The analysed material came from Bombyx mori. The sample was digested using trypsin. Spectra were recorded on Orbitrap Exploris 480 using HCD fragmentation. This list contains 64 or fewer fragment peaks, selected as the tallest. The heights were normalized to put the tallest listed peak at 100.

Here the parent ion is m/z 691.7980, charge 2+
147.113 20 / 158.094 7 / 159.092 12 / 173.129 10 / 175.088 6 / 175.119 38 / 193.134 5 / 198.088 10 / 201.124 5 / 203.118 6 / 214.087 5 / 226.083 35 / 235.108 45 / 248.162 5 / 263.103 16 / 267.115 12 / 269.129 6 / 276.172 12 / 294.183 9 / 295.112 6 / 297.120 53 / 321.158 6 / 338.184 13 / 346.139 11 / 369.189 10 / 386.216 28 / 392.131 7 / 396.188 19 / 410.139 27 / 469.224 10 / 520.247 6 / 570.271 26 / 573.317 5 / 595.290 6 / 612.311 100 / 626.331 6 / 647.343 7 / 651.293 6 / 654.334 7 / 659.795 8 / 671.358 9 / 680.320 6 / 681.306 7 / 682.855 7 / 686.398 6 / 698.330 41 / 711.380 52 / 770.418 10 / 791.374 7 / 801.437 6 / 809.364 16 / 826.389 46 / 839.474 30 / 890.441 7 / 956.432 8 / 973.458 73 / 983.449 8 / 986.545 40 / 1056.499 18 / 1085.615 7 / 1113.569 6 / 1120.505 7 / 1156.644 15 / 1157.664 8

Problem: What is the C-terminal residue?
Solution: Arginine (R).

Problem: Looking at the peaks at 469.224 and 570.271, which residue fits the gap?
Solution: The spacing of 101.047 matches threonine (T), whose residue mass is 101.048.

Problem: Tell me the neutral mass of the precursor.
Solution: Multiplying (m/z − 1.00728) by 2 gives a neutral mass of 1381.581 Da.

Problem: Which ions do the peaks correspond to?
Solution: 175.119: y1; 338.184: y2; 469.224: y3; 570.271: y4; 698.330: y5; 826.389: y6; 973.458: y7; 263.103: b2; 410.139: b3; 158.094: y1-NH3; 321.158: y2-NH3; 680.320: y5-H2O; 681.306: y5-NH3; 809.364: y6-NH3; 956.432: y7-NH3; 1056.499: y8-CH4SO; 346.139: b3-CH4SO; 392.131: b3-H2O; 235.108: a2; 659.795: precursor-CH4SO²⁺

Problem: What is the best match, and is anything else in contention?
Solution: DFM[Oxidation]FQQTMYR - confident

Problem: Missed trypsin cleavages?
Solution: No site was missed.

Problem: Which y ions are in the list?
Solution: y1, y2, y3, y4, y5, y6 and y7.

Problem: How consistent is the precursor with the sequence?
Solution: Against the calculated m/z of 691.7970, the error is +1.4 ppm.

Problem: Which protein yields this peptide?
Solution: Lactoylglutathione lyase (101743580, A0A8R2ANI6), residues 23 to 32.